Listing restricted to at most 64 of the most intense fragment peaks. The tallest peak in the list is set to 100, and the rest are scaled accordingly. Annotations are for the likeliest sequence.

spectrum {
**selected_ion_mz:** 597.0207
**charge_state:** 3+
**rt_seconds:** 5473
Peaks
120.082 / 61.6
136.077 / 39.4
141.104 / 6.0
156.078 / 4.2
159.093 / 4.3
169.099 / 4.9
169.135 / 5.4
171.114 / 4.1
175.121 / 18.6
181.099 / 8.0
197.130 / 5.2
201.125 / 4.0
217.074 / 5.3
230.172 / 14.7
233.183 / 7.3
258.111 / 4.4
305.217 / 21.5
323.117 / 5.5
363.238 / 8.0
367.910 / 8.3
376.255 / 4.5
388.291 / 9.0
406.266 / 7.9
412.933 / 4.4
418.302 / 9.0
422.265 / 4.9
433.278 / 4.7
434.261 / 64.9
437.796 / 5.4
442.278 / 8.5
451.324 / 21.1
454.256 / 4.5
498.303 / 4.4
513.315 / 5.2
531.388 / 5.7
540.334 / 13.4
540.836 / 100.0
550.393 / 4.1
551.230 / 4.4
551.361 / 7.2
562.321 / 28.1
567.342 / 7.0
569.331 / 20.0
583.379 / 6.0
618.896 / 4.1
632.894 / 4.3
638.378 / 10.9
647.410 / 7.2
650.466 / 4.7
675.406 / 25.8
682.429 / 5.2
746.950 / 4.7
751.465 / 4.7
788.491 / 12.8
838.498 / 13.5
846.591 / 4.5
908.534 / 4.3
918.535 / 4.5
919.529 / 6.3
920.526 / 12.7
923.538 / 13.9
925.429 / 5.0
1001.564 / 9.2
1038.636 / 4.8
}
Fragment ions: [(175.12, "y1 +R"), (454.26, "y4 +AHA"), (567.34, "y5 +L"), (638.38, "y6 +A"), (751.47, "y7 +L"), (838.50, "y8 +S"), (1001.56, "y9 +Y"), (433.28, "b2 +[TMTpro]-GA"), (562.32, "b3 +E"), (675.41, "b4 +I"), (788.49, "b5 +L"), (647.41, "a4"), (136.08, "imm. Y"), (305.22, "intact tag")]
Peptide: [TMTpro]-GAEILYSLALAHAR [very strong, 99%]
Formula: C75[13C]7H134N20[15N]2O22 | Calculated monoisotopic mass: 1788.0219 Da | Intensity explained: 27% | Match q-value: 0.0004 | Order not fixed by the main ion series: G1-A2, A11-A13

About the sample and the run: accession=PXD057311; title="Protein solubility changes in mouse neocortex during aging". Species: Mus musculus. Recorded for this sample: run type: fraction series; material: neocortex; fraction: basic pH fraction 30. For digestion, trypsin was used. Acquisition: HCD on Orbitrap Exploris 480.